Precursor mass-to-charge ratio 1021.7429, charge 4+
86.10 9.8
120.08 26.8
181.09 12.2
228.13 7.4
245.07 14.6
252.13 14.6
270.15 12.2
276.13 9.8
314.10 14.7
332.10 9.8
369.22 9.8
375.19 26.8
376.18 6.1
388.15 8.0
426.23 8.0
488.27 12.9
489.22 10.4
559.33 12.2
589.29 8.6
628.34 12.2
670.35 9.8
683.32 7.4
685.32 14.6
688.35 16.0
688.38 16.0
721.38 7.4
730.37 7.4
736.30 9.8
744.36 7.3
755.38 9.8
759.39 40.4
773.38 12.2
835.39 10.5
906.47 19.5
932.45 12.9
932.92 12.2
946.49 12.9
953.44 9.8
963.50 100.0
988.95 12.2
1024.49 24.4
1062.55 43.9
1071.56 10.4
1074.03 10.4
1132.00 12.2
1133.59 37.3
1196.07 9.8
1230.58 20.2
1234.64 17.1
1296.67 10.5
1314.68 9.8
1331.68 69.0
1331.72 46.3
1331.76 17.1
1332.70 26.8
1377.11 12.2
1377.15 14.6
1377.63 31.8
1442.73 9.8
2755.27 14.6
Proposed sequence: AADNKKPVNSWTC(+57.02)EDFLAVDESFQPTAVGFAEALNNK, probable, 90%
Mods: carbamidomethylation on C13 | Precursor mass error: +2.6 ppm | Matched intensity: 63% | Backbone bonds with an ion: 14 of 36 | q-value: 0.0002 | Protein: Acid stress chaperone HdeA (hdeA, P0AET0) | Residues: 27-63 | Precursor neutral mass: 4082.942 Da | Residues the ladder does not order: A1-K6, P7-L17, D20-E21, S22-Q24, A31-A33, N35-K37
Identified fragments: 375.19 y(3), 488.27 y(4), 759.39 y(7), 906.47 y(8), 963.50 y(9), 1062.55 y(10), 1133.59 y(11), 1234.64 y(12), 1331.68 y(13), 628.34 b(6), 988.95 b(17)++, 1024.49 b(18)++, 683.32 b(18)+++, 1074.03 b(19)++, 1196.07 b(21)++, 1377.11 b(24)++, 670.35 y(6)-H2O, 1314.68 y(13)-NH3, 1442.73 y(14)-NH3, 721.38 y(14)-H2O++, 2755.27 y(25)-NH3, 1377.63 y(25)-H2O++, 1230.58 b(22)-H2O++, 245.07 internal ED, 314.10 internal DES-H2O, 332.10 internal DES, 376.18 internal DFL, 685.32 internal PVNSWT, 86.10 imm(L/I), 120.08 imm(F)

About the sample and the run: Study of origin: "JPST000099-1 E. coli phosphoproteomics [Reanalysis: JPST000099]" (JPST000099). Sample species: Escherichia coli. Sample conditions: extract: phosphopeptide enrichment. Proteins were subjected to digestion with trypsin. The instrument in this experiment was TripleTOF 5600.